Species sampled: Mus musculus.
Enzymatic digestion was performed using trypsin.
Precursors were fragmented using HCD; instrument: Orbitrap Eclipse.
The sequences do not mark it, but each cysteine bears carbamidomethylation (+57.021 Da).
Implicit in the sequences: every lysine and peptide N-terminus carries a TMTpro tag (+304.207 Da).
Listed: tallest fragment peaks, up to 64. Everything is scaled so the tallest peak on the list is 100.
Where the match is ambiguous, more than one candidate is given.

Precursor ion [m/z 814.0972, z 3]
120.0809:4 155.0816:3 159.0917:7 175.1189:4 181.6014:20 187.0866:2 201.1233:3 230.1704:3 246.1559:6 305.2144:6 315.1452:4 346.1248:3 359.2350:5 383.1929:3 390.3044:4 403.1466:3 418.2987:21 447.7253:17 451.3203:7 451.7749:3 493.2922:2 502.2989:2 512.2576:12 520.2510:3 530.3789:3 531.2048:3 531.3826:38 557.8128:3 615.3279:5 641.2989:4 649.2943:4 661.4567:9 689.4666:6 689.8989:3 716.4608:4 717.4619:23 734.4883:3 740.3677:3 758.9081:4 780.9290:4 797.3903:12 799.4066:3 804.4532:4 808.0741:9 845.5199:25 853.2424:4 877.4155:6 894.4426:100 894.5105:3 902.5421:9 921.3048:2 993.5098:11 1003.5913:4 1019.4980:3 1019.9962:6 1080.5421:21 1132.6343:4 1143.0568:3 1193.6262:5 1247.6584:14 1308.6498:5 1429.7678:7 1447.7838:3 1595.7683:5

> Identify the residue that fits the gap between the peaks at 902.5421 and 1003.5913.
The difference is 101.0492, which corresponds to threonine (T), residue mass 101.0477.

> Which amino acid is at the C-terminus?
Arginine, written R.

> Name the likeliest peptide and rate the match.
ILWQGTEDLSVPGVEHEAR [99%]

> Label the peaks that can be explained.
y8 894.44, b2 531.38, b4 845.52, b3 717.46, y10 1080.54, b1 418.30, y8^2 447.73, b8 1247.66, y7 797.39, y4 512.26, y9 993.51, b5 902.54, W immonium 159.09, b10-H2O 1429.77, y8-NH3 877.42, tag ion 305.21, y2 246.16, a3 689.47, y11 1193.63, y12 1308.65, y15 1595.77, y5 641.30, b6 1003.59, y1 175.12, b7 1132.63, a1 390.30, int(PGVEHE) 649.29, int(WQ) 315.15, int(GTED) 403.15, int(TED) 346.12, int(PG) 155.08, y6 740.37, int(PGVE) 383.19, int(PGVEH) 520.25, b10 1447.78, int(LS) 201.12

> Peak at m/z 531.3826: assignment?
m/z: 531.3826 | Ion: b2 | Description: the first 2 residues (IL), charge 1+

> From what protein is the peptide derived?
Retinal rod rhodopsin-sensitive cGMP 3',5'-cyclic phosphodiesterase subunit delta (Pde6d, O55057), residues 30 to 48.